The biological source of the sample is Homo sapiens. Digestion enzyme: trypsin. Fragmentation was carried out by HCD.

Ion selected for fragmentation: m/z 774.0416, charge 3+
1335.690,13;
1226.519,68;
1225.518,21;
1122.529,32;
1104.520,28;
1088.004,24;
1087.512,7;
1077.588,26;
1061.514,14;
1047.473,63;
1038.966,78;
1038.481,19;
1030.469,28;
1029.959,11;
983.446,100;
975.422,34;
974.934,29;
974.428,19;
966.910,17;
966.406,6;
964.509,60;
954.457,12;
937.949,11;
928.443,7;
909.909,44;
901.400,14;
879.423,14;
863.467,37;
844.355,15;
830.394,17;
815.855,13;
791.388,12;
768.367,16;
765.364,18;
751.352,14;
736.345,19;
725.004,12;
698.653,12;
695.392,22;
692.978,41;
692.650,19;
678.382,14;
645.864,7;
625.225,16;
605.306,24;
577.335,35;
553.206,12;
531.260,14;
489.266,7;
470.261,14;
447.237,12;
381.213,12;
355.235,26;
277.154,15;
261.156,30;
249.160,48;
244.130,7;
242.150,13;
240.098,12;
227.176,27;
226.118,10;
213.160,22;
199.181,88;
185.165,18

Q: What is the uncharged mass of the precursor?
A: Taking the proton mass 1.00728 off the m/z and then multiplying by 3 gives 2319.103 Da.

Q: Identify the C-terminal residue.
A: Residue: lysine (K).

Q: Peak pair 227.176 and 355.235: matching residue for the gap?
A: A gap of 128.059 fits glutamine (Q), residue mass 128.059.

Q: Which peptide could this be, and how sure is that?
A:
- LLQFC[Carbamidomethyl]ENHRPAYWGTWNK - very strong

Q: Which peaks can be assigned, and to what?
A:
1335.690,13 unknown;
1226.519,68 unknown;
1225.518,21 unknown;
1122.529,32 y9;
1104.520,28 y9-H2O;
1088.004,24 unknown;
1087.512,7 b17^2+;
1077.588,26 unknown;
1061.514,14 unknown;
1047.473,63 y16^2+;
1038.966,78 y16-NH3^2+;
1038.481,19 y16-H2O^2+;
1030.469,28 b16^2+;
1029.959,11 unknown;
983.446,100 y15^2+;
975.422,34 unknown;
974.934,29 y15-NH3^2+;
974.428,19 y15-H2O^2+;
966.910,17 unknown;
966.406,6 unknown;
964.509,60 unknown;
954.457,12 y7;
937.949,11 unknown;
928.443,7 b15-H2O^2+;
909.909,44 y14^2+;
901.400,14 y14-NH3^2+;
879.423,14 unknown;
863.467,37 unknown;
844.355,15 unknown;
830.394,17 unknown;
815.855,13 unknown;
791.388,12 b6;
768.367,16 p-NH3^3+;
765.364,18 b12^2+;
751.352,14 unknown;
736.345,19 y17^3+;
725.004,12 unknown;
698.653,12 y16^3+;
695.392,22 unknown;
692.978,41 unknown;
692.650,19 unknown;
678.382,14 unknown;
645.864,7 unknown;
625.225,16 unknown;
605.306,24 y5;
577.335,35 unknown;
553.206,12 unknown;
531.260,14 y4-NH3;
489.266,7 unknown;
470.261,14 unknown;
447.237,12 y3;
381.213,12 unknown;
355.235,26 b3;
277.154,15 unknown;
261.156,30 y2;
249.160,48 unknown;
244.130,7 y2-NH3;
242.150,13 internal-LQ;
240.098,12 unknown;
227.176,27 b2;
226.118,10 unknown;
213.160,22 unknown;
199.181,88 a2;
185.165,18 unknown